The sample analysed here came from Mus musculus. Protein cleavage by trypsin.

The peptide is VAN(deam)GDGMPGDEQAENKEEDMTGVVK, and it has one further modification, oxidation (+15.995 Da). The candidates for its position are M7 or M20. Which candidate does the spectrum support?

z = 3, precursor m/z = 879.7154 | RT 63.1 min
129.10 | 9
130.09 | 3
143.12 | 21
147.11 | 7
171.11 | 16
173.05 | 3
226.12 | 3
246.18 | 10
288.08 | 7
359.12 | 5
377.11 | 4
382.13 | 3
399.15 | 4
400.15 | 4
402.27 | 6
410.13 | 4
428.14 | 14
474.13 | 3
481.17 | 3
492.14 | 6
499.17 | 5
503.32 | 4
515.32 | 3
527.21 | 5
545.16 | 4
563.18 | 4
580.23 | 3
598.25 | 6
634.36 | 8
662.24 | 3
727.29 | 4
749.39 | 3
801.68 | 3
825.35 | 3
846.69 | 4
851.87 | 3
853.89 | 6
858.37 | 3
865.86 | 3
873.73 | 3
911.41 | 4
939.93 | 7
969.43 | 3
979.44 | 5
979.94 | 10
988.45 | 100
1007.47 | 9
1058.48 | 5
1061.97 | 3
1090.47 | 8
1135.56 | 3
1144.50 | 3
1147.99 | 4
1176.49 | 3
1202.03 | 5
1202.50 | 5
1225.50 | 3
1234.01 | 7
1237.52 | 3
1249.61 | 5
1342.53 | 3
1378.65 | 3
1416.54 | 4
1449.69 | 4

y6 at 634.36, y18 2+ at 988.45 and y9 at 1007.47 can be explained by M7 but not by M20. It is on M7, making the peptide VAN(deam)GDGM(ox)PGDEQAENKEEDMTGVVK.

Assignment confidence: 0.98
Fragment annotation: {"y18 2+": 988.45, "a2": 143.12, "b2": 171.11, "y18-NH3 2+": 979.94, "y2": 246.18, "y1-H2O": 129.10, "y9": 1007.47, "y6": 634.36, "y20 2+": 1090.47, "internal-N(deam)GD": 288.08, "y23 2+": 1234.01, "y1": 147.11, "y17 2+": 939.93, "y4": 402.27, "b7-CH4SO": 598.25, "y15 2+": 853.89, "internal-AN(deam)GD": 359.12, "y20-CH4SO 2+": 1058.48, "y18-H2O 2+": 979.44, "y11": 1249.61, "internal-PGDEQ": 527.21, "y5": 503.32, "internal-PGDE": 399.15, "y16 2+": 911.41, "y24 3+": 846.69, "y21 2+": 1147.99, "y13": 1449.69, "internal-GDGM(ox)": 377.11, "y7": 749.39, "y10": 1135.56, "y22 2+": 1176.49, "y23-NH3 2+": 1225.50, "b7": 662.24, "y12": 1378.65, "internal-N(deam)G": 173.05, "y19 2+": 1061.97, "y1-NH3": 130.09, "y22-CH4SO 2+": 1144.50}